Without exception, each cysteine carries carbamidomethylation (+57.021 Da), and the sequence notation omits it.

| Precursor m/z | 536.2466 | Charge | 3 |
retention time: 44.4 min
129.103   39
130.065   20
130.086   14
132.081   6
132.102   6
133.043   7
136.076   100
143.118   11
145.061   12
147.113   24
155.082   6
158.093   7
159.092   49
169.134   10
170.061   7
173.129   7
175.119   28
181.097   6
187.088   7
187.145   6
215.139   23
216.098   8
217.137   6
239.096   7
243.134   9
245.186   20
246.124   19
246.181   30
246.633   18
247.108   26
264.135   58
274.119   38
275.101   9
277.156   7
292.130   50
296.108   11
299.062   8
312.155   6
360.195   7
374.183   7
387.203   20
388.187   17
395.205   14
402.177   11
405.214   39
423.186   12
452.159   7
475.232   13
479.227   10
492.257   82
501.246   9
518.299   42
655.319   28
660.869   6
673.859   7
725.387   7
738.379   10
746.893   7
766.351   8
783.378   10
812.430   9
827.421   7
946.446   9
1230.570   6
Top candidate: SGAWVCYQYPGYR (high, 99%)
PTMs: only the fixed ones
Chemical formula: C74H99N19O20S
Matched intensity: 38%
Bond coverage: 10 of 12
Protein: Beta-crystallin A3 (CRYBA1, P05813)
Organism: Homo sapiens
Cleavage: one end was not made by the enzyme
Order not shown by the fragments: S1-G2, G11-Y12
Matched peaks:
133.043 → Imm-C(cam)
136.076 → Imm-Y
145.061 → b2
158.093 → y1-NH3
159.092 → Imm-W
175.119 → y1
216.098 → b3
246.633 → y4++
374.183 → a4
395.205 → y3
402.177 → b4
452.159 → internal CYQ
475.232 → y4-NH3
492.257 → y4
501.246 → b5
655.319 → y5
766.351 → y6-NH3
783.378 → y6
946.446 → y7

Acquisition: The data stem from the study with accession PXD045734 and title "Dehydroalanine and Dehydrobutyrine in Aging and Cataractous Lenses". This sample is of Homo sapiens origin. Conditions of this sample: material: lens fiber cells; extract: urea-insoluble fraction; lens region: inner nucleus. Proteins were cut into peptides with trypsin. The spectra come from Q Exactive, and fragmentation was by HCD.